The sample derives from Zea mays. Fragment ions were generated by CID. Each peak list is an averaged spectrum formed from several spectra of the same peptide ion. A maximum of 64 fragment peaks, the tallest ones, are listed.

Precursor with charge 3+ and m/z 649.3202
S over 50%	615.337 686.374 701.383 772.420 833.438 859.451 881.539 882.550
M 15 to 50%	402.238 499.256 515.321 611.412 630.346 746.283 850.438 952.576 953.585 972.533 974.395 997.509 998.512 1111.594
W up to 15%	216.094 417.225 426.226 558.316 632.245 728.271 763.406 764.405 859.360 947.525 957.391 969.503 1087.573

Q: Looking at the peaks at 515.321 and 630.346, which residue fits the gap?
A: Measured gap 115.025 versus residue mass 115.027: a match to aspartate (D).

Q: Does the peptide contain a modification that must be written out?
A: No, none to report.

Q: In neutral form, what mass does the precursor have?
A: 1944.939 Da, obtained as 3 × (m/z − 1.00728).

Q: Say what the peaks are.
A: b2 (216.09) | y3 (402.24) | y4 (515.32) | y5 (630.35) | b6 (632.25) | y6 (701.38) | b7-18 (728.27) | b7 (746.28) | y7 (772.42) | b8 (859.36) | y8 (859.45) | y9 (972.53) | b9 (974.40) | y10 (1087.57)

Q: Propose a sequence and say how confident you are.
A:
1. TNVDDSNLDLSAADLINR | 99%

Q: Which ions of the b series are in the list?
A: b2, b6, b7, b8 and b9.

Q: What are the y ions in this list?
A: y3, y4, y5, y6, y7, y8, y9 and y10.

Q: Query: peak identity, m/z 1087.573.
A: The peak at m/z 1087.573 belongs to y10, i.e. the last 10 residues (DLSAADLINR), charge 1+.